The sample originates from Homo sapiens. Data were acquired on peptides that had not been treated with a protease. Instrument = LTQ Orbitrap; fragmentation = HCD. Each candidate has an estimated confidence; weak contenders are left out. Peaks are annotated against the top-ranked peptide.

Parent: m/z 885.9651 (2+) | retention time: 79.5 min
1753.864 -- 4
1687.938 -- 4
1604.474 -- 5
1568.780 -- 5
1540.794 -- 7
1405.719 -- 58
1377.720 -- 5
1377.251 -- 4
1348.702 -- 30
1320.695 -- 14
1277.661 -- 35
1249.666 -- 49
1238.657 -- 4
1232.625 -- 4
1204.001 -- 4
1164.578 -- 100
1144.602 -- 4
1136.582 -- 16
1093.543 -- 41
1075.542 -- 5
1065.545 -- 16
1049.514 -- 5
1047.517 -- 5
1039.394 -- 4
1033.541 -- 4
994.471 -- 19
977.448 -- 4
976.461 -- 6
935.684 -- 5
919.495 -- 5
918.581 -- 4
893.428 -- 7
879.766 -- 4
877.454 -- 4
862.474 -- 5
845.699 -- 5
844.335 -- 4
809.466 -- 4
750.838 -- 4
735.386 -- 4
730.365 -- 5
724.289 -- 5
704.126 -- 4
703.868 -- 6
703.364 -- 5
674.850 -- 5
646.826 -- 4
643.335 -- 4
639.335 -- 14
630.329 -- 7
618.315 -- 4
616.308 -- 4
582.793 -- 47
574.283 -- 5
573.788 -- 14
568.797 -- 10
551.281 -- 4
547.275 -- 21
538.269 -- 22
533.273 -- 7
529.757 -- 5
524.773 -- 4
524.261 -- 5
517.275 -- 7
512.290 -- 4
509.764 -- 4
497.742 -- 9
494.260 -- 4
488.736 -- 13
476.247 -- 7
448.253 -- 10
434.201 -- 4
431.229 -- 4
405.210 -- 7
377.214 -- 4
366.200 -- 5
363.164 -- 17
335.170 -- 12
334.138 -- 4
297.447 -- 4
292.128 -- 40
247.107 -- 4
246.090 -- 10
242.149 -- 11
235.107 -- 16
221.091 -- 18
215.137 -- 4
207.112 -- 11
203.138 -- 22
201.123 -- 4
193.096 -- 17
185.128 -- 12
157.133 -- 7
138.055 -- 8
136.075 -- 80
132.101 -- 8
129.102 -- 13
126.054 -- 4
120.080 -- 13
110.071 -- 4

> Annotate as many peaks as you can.
132.101 -> y1 +L; 203.138 -> y2 +A; 366.200 -> y3 +Y; 494.260 -> y5 +AG; 246.090 -> b2 +MN; 643.335 -> b5 +LQR; 730.365 -> b6 +S; 893.428 -> b7 +Y; 994.471 -> b8 +T; 497.742 -> b8^2+; 1093.543 -> b9 +V; 547.275 -> b9^2+; 1164.578 -> b10 +A; 582.793 -> b10^2+; 1277.661 -> b11 +I; 639.335 -> b11^2+; 1348.702 -> b12 +A; 674.850 -> b12^2+; 1405.719 -> b13 +G; 703.364 -> b13^2+; 1568.780 -> b14 +Y; 185.128 -> y2-H2O; 405.210 -> y4-H2O; 976.461 -> b8-H2O; 977.448 -> b8-NH3; 488.736 -> b8-H2O^2+; 538.269 -> b9-H2O^2+; 573.788 -> b10-H2O^2+; 574.283 -> b10-NH3^2+; 630.329 -> b11-H2O^2+; 1065.545 -> a9; 1136.582 -> a10; 1249.666 -> a11; 1377.720 -> a13; 1540.794 -> a14; 877.454 -> precursor-NH3^2+; 193.096 -> internal-GY-CO; 201.123 -> internal-TV; 207.112 -> internal-YA-CO; 221.091 -> internal-GY; 235.107 -> internal-YA; 242.149 -> internal-LQ; 292.128 -> internal-AGY; 363.164 -> internal-AGYA; 512.290 -> internal-NLQR; 136.075 -> Y immonium; 703.868 -> b13^2+ iso1

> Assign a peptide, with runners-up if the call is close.
MNLQRSYTVAIAGYAL (0.99)

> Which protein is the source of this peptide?
Complement C3 (C3, P01024), residues 1181 to 1196.

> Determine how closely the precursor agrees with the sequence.
m/z calculated: 885.9640. Resulting error: +1.2 ppm.

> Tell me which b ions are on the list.
b2, b5, b6, b7, b8, b9, b10, b11, b12, b13 and b14.